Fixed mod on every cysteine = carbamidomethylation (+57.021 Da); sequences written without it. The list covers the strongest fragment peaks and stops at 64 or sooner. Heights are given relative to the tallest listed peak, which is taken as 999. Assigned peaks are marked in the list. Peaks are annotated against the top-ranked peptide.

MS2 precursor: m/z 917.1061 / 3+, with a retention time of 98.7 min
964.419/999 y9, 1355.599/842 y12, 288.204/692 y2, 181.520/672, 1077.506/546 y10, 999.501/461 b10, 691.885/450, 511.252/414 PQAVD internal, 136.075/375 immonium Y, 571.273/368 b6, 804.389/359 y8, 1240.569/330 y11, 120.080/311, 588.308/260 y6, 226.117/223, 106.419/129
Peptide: IAAAEDLSLDPQAVDYLCESAGGDLR
Match confidence: 90%
Formula: C116H185N31O44S; Matched intensity: 76%; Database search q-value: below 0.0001; Protein: Replication factor C subunit 1 (TGME49_235170, S8GEA3); Position in protein: 821-846; Residues whose order the peaks leave open: I1-D6, L7-D10, P11-V14, E19-S20, A21-D24, L25-R26

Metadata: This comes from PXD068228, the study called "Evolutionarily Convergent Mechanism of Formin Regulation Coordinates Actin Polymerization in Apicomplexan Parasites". Derived from Toxoplasma gondii ME49. Sample details: strain: ME49; extract: in-gel tryptic digest. Protease: trypsin. The instrument was Orbitrap Eclipse.